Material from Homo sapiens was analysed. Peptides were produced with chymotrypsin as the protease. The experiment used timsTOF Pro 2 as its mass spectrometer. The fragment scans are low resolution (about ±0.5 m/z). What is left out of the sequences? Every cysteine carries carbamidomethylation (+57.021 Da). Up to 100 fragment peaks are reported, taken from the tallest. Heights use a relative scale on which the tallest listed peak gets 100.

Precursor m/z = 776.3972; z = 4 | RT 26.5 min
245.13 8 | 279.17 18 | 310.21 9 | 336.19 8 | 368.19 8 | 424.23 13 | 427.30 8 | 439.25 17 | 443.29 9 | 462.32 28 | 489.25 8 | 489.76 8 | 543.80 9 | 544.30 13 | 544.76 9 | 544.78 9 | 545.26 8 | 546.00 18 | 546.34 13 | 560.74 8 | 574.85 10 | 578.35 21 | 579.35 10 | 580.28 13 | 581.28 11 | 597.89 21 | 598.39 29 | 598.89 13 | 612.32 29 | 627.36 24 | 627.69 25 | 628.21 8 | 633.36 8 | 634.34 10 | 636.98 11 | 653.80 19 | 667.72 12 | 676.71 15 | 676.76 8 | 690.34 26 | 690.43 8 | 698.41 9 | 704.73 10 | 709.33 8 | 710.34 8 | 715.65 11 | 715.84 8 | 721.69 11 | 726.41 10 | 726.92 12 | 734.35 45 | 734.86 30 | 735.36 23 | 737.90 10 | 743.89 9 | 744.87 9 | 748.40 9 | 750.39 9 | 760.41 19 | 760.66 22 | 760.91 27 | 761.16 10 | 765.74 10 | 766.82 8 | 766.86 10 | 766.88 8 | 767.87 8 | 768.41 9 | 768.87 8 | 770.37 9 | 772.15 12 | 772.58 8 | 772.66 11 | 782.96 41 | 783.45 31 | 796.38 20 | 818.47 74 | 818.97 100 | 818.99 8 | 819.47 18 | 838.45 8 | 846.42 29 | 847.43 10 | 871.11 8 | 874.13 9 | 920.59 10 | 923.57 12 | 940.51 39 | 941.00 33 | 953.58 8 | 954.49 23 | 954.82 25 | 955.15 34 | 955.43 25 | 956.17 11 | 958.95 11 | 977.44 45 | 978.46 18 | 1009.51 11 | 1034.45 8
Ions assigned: y_2 (310.21); b_5 (427.30); y_3 (439.25); y_8^2 (489.25); y_5 (690.34); y_12^2 (734.35); b_16^2 (782.96); b_17^2 (818.47); y_7 (846.42); y_7 iso1 (847.43); b_9 (923.57); b_19^2 (940.51); y_17^2 (955.15); y_8 (977.44); y_8 iso1 (978.46); y_19^2 (1034.45)
First choice: LQGGAKRVIISAPSADAPM(ox)FVMGVNHEKY, 0.98
PTMs: oxidation on M19; Chemical formula: C137H220N38O40S2; Mass error: -6.2 ppm; Cleavages seen: 12 of 28; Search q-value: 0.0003; Source protein: Glyceraldehyde-3-phosphate dehydrogenase (GAPDH, P04406); Position in protein: 112-140; Taxon: Homo sapiens; Measured neutral mass: 3101.560 Da; Cleavage: one end was not made by the enzyme; Order not fixed by the main ion series: L1-A5, K6-I9, S11-A12, P13-D16, P18-M19, F20-V21, G23-V24, N25-H26, K28-Y29